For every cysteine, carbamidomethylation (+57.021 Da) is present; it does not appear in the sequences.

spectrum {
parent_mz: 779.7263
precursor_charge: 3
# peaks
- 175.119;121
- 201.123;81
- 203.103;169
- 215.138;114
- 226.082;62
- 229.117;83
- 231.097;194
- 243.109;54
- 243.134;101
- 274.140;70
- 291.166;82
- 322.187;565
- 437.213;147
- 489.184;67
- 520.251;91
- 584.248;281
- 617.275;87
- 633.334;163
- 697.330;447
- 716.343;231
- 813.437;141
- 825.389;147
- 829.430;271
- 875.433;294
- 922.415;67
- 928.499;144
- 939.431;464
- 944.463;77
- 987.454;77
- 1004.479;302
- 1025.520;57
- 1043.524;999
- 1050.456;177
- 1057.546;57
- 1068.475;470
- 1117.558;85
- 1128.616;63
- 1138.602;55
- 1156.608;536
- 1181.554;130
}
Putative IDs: {"TEEEKVIVDILENQLM[+15.9949]DFR": "very strong, 99%"}
Elemental formula: C101H165N25O36S | Calculated mass: 2336.1570 Da | Precursor error: +0.0 ppm | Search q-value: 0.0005 | From protein: glutathione transferase (NEMVEDRAFT_v1g184426, A7S183) | Protein's organism: Nematostella vectensis | Order not shown by the fragments: T1-E2
Peak identities: [(1043.52, "b9"), (322.19, "y2"), (1156.61, "b10"), (1068.48, "y8"), (939.43, "y7"), (697.33, "y5"), (1004.48, "y8-CH4SO"), (875.43, "y7-CH4SO"), (584.25, "y4"), (829.43, "b7"), (716.34, "b6"), (231.10, "b2"), (1050.46, "y8-H2O"), (203.10, "a2"), (633.33, "y5-CH4SO"), (437.21, "y3"), (825.39, "y6"), (928.50, "b8"), (1181.55, "y9"), (175.12, "y1"), (215.14, "LE-CO internal"), (243.13, "LE internal"), (520.25, "y4-CH4SO"), (617.28, "b5"), (1117.56, "y9-CH4SO"), (229.12, "DI internal"), (201.12, "DI-CO internal"), (922.42, "y7-NH3"), (489.18, "b4"), (1128.62, "a10"), (1025.52, "b9-H2O"), (1138.60, "b10-H2O"), (243.11, "NQ internal")]

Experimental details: The sample comes from Nematostella vectensis. The proteins underwent trypsin digestion. Acquired on Q Exactive. Note that fragments of known charge are reported as if singly charged.